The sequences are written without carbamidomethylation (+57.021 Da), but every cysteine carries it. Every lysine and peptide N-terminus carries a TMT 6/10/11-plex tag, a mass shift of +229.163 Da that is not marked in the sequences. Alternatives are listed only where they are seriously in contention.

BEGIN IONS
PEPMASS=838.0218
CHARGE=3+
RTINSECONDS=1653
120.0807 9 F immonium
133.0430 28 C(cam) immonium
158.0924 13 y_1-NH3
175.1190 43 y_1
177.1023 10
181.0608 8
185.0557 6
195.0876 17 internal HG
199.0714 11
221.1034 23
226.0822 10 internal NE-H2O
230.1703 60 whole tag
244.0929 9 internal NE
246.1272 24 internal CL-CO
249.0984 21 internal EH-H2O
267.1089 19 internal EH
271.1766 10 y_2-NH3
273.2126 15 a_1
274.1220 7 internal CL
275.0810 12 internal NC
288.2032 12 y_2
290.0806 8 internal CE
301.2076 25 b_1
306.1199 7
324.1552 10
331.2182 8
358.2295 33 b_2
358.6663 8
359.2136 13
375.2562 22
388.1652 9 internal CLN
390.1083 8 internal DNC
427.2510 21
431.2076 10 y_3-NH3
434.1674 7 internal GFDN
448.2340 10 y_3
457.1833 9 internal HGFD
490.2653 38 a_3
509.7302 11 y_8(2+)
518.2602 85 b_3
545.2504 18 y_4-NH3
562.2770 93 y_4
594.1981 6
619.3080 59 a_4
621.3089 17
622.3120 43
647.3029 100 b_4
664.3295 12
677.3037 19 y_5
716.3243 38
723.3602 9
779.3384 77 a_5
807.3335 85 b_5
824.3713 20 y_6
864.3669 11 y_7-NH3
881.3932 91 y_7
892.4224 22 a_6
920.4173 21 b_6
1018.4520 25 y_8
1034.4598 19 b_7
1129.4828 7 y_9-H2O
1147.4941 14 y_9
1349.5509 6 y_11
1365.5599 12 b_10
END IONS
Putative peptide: AGCECLNESDEHGFDNCLR (confidence 0.99)
Theoretical neutral mass: 2511.0416 Da | Precursor error: +0.8 ppm | Explained intensity: 82% | Bond coverage: 17 of 18 | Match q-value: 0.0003 | Protein match: Thioredoxin-like protein 1 (Txnl1, Q920J4) | Order taken from the database: S9-D10

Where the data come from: Organism: Rattus norvegicus. Sample details: material: whole brain. For digestion, trypsin was used. Instrument and fragmentation method: Orbitrap Fusion, HCD.